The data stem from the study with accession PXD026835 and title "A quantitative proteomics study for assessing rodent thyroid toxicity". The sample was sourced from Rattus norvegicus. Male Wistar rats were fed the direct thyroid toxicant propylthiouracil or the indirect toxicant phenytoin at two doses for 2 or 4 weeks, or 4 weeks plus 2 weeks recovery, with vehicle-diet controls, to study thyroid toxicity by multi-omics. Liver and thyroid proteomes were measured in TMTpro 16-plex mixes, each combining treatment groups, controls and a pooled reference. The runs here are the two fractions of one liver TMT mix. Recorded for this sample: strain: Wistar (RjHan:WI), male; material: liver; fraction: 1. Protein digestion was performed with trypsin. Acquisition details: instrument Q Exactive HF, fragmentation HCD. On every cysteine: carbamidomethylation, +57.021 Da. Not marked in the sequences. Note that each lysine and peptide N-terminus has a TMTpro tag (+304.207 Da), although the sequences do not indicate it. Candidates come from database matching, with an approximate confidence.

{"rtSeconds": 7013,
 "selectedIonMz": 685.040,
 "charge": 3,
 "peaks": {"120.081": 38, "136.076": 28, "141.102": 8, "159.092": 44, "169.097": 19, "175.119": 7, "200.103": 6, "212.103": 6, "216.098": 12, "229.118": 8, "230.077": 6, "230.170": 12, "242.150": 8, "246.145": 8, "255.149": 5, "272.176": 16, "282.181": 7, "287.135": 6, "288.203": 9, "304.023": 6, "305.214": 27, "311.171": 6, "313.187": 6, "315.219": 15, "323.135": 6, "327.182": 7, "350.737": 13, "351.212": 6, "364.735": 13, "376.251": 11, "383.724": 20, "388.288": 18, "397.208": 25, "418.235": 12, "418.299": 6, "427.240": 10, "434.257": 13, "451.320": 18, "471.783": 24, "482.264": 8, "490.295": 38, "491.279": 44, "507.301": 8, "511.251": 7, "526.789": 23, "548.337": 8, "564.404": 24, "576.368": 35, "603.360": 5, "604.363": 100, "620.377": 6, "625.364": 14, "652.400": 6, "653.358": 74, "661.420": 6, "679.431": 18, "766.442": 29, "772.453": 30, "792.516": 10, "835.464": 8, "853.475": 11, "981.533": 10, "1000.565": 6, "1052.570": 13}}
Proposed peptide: ANYLSQALQAGTVWIN, 99%
Chemical formula: C87[13C]7H146N22[15N]2O27 | Bonds covered: 8 of 15 | From protein: Aldehyde dehydrogenase, mitochondrial (Aldh2, P11884) | Residues: 458-473 | Protein's organism: Rattus norvegicus | Specificity: one end was not made by the enzyme
Peak assignments:
136.076  imm. Y
159.092  imm. W
229.118  y2-17
246.145  y2
287.135  internal-SQA
305.214  tag ion
313.187  internal-QAL
376.251  b1
490.295  b2
625.364  a3
653.358  b3
766.442  b4
835.464  b5-18
853.475  b5
981.533  b6
1052.570  b7